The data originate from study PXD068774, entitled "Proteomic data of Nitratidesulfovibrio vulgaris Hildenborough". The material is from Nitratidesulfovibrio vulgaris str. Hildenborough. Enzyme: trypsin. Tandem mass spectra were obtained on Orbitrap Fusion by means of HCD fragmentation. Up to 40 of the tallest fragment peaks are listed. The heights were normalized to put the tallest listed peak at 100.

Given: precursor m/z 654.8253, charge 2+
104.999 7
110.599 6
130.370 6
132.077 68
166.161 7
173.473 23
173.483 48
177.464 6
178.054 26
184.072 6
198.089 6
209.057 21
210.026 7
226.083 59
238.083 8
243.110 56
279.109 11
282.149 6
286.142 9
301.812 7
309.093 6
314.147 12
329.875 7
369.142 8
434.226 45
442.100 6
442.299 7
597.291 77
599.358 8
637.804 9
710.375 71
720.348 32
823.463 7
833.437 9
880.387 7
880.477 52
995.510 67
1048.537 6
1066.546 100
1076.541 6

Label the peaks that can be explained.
{"1066.546": "y10", "597.291": "y5", "710.375": "y6", "995.510": "y9", "226.083": "b2-NH3", "243.110": "b2", "880.477": "y8", "434.226": "y4", "314.147": "b3", "286.142": "internal DGL", "823.463": "y7", "1048.537": "y10-H2O"}

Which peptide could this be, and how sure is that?
NQADGLIYGTEK
P(correct): 99%

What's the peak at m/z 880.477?
m/z 880.477 is labelled y8, which refers to the last 8 residues (GLIYGTEK), charge 1+.

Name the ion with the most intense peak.
m/z 1066.546 represents y10, namely the last 10 residues (ADGLIYGTEK), charge 1+.

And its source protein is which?
Chaperone protein DnaK (dnaK, Q72DW8), residues 532 to 543.